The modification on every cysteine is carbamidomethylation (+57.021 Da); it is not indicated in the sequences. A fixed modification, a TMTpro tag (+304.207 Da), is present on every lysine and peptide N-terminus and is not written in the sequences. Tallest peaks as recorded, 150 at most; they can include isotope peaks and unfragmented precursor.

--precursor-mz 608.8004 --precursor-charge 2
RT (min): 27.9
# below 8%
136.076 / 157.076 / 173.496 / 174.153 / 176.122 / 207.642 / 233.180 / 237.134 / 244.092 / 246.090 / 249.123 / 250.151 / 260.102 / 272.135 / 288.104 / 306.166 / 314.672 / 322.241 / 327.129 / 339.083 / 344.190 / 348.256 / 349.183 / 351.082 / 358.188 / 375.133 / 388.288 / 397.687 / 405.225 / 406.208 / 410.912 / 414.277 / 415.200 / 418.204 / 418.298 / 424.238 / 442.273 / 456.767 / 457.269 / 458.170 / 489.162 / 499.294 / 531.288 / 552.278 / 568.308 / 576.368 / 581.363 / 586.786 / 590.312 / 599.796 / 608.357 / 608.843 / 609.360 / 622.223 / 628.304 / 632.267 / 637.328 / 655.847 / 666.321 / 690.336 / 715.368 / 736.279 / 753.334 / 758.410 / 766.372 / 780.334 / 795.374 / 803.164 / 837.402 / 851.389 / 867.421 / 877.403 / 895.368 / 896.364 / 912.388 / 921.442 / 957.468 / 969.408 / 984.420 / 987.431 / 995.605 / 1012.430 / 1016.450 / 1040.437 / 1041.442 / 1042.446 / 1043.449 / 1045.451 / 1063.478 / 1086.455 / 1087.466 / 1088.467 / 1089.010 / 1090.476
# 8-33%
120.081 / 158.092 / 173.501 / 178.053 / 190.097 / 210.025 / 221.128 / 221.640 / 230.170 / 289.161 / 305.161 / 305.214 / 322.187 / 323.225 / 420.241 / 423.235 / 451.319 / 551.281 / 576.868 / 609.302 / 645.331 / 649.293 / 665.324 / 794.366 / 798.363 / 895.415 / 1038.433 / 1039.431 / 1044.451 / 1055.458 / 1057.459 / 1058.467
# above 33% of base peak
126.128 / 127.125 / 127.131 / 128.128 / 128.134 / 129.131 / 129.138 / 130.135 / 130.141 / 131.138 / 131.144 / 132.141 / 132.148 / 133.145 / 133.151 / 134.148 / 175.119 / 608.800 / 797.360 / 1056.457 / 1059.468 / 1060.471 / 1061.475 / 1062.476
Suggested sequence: DMNETFR
Probability: 98%
Mods: only the fixed ones; Molecular formula: C45[13C]7H82N12[15N]2O17S; Monoisotopic mass: 1215.5879 Da; Precursor error: -1.3 ppm; Bonds covered: 6 of 6; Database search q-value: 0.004; Source protein: Cdk5 and Abl enzyme substrate 2 (Cables2, A0A8I6A922); Precursor neutral mass: 1215.586 Da; Stretches of unproven order: none
Peak labels:
reporter ion	132.148
reporter ion	131.138
reporter ion	128.134
y6	797.360
reporter ion	130.141
reporter ion	129.131
reporter ion	126.128
reporter ion	127.125
precursor^2	608.800
reporter ion	133.151
reporter ion	133.145
reporter ion	132.141
reporter ion	134.148
reporter ion	128.128
reporter ion	130.135
y1	175.119
reporter ion	129.138
reporter ion	127.131
reporter ion	131.144
y3	423.235
precursor^2 isotope	609.302
b4	794.366
b3	665.324
F immonium	120.081
b1	420.241
y6 isotope	798.363
y2-NH3	305.161
y1-NH3	158.092
y2	322.187
tag ion	305.214
b2	551.281
b5	895.415
y5-NH3	649.293
b5-H2O	877.403
b3 isotope	666.321
a4	766.372
y3-NH3	406.208
y6-NH3	780.334
a3	637.328
MNE internal	375.133
y1 isotope	176.122
y3-H2O	405.225
y3 isotope	424.238
a5	867.421
b4 isotope	795.374
precursor-H2O^2	599.796
y2-NH3 isotope	306.166

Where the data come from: The sample is from Rattus norvegicus. The sample: material: whole brain. Protease: trypsin. Run on Orbitrap Fusion, fragmented with HCD.